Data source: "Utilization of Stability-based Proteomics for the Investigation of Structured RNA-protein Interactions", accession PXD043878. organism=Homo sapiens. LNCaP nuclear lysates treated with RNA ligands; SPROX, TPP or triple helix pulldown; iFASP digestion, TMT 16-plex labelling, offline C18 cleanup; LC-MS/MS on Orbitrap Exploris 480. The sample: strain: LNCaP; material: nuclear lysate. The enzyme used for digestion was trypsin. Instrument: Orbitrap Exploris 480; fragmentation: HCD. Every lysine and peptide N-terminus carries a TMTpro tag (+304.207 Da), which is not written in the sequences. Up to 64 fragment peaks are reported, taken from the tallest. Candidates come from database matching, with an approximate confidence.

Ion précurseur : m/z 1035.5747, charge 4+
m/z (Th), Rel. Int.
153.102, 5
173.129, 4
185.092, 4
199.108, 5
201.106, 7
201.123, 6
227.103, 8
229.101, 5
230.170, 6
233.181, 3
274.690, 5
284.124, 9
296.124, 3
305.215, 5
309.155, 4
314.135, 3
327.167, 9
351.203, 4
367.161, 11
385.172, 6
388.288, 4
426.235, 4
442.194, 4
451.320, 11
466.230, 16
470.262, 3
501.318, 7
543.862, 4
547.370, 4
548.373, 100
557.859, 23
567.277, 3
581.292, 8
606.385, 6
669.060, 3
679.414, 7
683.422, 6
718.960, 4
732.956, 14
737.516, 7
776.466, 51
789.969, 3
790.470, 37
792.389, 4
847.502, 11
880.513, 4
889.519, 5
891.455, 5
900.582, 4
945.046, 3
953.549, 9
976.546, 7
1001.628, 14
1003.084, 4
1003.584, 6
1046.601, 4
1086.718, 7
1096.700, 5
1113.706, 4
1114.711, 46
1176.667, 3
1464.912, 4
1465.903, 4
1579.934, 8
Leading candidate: KYTLPPGVDPTQVSSSLSPEGTLTVEAPMPK
Estimated probability: 99%
Mods: only the fixed ones; Elemental formula: C167[13C]21H307N37[15N]6O57S; Monoisotopic mass: 4138.2693 Da; Error: +0.1 ppm; From protein: Heat shock protein beta-1 (HSPB1, P04792); Neutral mass: 4138.270 Da; Order not shown by the fragments: P6-G7, P10-T11, S15-L23, T24-V25
Fragment annotation: y(2) = 548.373, y(4) = 776.466, b(4) = 1114.711, b(9)++ = 790.470, b(4)++ = 557.859, int. PPGVD = 466.230, b(3) = 1001.628, b(8)++ = 732.956, y(1) = 451.320, y(5) = 847.502, int. PEG = 284.124, int. PTQ = 327.167, b(12)++ = 953.549, int. PE = 227.103, b(9) = 1579.934, y(6) = 976.546, int. PM-CO = 201.106, a(4) = 1086.718, y(3) = 679.414, b(3)++ = 501.318, b(1) = 737.516, int. PEGT = 385.172, b(5)++ = 606.385, int. SL = 201.123, b(13)++ isotope = 1003.584, b(7)++ = 683.422, b(4)-H2O = 1096.700, y(2)++ = 274.690, int. PM = 229.101, int. PT = 199.108, b(11)++ = 889.519, whole tag = 305.215, int. PTQ-H2O = 309.155, b(2) = 900.582, int. SP = 185.092, b(11)-H2O++ = 880.513, b(13)++ = 1003.084, b(8) isotope = 1465.903, int. SL-CO = 173.129, int. DPTQ = 442.194, int. PPGV = 351.203, b(14)++ = 1046.601, b(8) = 1464.912, int. PTQV = 426.235, y(8) = 1176.667, int. PGVDPT = 567.277, int. DPT-H2O = 296.124, int. DPT = 314.135